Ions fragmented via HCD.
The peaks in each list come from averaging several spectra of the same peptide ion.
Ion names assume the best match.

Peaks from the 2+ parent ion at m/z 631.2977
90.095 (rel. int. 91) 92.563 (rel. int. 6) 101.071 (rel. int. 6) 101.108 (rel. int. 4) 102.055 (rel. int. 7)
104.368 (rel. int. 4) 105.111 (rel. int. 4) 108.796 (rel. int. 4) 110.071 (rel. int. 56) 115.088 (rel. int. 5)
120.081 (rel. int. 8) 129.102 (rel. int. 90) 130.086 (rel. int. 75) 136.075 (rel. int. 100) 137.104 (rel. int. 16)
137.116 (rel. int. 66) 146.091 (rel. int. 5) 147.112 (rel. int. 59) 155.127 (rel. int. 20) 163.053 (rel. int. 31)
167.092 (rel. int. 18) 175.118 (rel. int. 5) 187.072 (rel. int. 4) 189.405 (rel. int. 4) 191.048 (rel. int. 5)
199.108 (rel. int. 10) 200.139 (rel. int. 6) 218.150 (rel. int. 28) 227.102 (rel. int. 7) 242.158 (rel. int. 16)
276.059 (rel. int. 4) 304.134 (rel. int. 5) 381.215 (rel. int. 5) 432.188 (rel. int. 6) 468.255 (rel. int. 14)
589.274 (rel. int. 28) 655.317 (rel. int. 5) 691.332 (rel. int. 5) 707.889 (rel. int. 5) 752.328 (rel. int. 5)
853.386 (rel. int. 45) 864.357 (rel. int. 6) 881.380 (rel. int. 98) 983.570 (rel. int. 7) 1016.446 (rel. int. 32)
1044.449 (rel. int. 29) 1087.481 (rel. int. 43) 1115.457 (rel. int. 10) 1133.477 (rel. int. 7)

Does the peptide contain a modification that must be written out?
Negative.

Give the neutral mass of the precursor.
With 1.00728 as the proton mass, (m/z − 1.00728) × 2 = 1260.581 Da.

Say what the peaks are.
136.08 Imm-Y; 881.38 b(7); 129.10 y(1)-H2O; 130.09 y(1)-NH3; 147.11 y(1); 853.39 a(7); 1087.48 a(9); 1016.45 a(8); 163.05 a(2); 1044.45 b(8); 218.15 y(2); 589.27 b(5); 1115.46 b(9); 102.06 Imm-E; 200.14 y(2)-H2O; 432.19 b(7)-H2O++; 864.36 b(7)-NH3; 191.05 b(2); 381.22 y(3); 752.33 b(6); 304.13 b(3); 655.32 y(5)-H2O; 101.11 Imm-K

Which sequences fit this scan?
  SCLERYEYAK [98%]

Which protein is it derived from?
Ribonuclease I (rna, P21338), residues 146 to 155.